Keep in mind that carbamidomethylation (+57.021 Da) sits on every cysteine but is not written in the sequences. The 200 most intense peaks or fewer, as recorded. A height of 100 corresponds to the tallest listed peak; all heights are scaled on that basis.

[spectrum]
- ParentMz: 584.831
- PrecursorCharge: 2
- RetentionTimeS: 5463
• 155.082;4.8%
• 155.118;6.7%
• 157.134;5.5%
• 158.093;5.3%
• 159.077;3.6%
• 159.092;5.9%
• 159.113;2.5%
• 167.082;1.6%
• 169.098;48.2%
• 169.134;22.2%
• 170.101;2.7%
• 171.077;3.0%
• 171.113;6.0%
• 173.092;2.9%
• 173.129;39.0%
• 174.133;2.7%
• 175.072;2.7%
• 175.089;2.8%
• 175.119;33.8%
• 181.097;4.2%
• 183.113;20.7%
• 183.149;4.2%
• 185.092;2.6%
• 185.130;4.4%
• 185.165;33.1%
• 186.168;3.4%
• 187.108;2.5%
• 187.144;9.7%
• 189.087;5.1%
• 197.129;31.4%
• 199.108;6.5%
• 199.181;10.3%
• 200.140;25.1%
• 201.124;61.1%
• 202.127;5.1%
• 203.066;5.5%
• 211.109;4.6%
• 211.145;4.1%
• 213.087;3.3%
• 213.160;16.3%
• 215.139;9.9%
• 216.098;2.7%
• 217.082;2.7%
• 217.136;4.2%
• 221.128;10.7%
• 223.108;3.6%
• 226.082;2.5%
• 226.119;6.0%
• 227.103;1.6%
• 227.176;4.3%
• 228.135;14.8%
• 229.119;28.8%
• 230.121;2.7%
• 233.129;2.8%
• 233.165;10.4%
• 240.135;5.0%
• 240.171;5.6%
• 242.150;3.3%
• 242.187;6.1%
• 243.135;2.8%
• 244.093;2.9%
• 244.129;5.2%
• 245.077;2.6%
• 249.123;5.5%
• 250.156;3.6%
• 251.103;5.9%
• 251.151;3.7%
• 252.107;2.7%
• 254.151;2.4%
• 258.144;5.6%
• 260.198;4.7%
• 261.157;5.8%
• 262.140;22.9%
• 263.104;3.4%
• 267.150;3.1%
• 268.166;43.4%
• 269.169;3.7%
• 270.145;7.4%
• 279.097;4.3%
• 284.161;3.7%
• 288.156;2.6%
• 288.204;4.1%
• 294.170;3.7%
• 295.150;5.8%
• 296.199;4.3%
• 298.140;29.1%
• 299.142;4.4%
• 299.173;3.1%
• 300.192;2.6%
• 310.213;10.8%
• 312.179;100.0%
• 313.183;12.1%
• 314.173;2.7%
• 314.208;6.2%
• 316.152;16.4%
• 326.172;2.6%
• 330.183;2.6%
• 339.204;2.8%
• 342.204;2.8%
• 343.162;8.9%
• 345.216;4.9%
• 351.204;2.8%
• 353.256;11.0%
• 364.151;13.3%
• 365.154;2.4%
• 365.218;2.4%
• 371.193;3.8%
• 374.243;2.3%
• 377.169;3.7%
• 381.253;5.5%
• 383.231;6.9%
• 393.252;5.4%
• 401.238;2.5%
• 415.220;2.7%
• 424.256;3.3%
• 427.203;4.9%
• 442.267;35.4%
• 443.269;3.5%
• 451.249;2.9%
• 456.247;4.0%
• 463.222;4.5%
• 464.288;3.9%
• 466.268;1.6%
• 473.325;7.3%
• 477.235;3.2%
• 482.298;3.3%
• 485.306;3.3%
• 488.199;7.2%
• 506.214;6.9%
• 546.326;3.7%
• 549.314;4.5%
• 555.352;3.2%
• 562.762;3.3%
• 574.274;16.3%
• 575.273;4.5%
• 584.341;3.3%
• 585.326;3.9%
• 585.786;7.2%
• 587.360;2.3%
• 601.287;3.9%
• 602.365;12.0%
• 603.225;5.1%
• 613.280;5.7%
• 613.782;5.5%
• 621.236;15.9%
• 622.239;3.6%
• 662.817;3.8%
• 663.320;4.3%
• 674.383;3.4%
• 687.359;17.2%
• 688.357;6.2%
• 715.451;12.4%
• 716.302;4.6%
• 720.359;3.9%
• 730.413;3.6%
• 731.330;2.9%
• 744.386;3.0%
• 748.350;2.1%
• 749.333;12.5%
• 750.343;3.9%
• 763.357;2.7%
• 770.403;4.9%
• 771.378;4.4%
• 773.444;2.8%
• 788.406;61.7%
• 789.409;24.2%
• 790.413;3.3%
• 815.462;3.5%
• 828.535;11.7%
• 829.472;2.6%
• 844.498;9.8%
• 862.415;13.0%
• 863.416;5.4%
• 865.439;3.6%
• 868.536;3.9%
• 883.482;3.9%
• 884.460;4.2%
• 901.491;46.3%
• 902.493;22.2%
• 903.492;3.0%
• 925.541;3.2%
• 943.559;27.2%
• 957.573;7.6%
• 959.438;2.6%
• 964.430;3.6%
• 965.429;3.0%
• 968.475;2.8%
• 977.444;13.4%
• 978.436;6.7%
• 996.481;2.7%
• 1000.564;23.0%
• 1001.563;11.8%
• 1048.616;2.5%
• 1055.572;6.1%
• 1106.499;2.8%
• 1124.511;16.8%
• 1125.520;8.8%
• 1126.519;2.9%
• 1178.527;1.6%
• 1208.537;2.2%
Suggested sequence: APVITIFDHR
P(correct): 99%
Chemical formula: C54H85N15O14 | Intensity explained: 34% | Backbone bonds with an ion: 9 of 9 | Observed mass: 1167.647 Da | Residues whose order the peaks leave open: none
Annotated peaks:
158.093  y1-NH3
169.098  b2
170.101  b2 13C
175.119  y1
240.171  a3
250.156  b3-H2O
268.166  b3
269.169  b3 13C
294.170  y2-H2O
295.150  y2-NH3
296.199  int(VIT-H2O)
310.213  int(PVI)
312.179  y2
313.183  y2 13C
314.208  int(VIT)
353.256  a4
381.253  b4
427.203  y3
451.249  y7²⁺
464.288  b5-H2O
477.235  int(TIFD)
482.298  b5
549.314  y9²⁺
574.274  y4
575.273  y4 13C
687.359  y5
688.357  y5 13C
770.403  y6-H2O
771.378  y6-NH3
788.406  y6
789.409  y6 13C
790.413  y6 13C2
883.482  y7-H2O
884.460  y7-NH3
901.491  y7
902.493  y7 13C
903.492  y7 13C2
1000.564  y8
1001.563  y8 13C

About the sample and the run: The protein sample was treated with trypsin for digestion. Instrument = Q Exactive.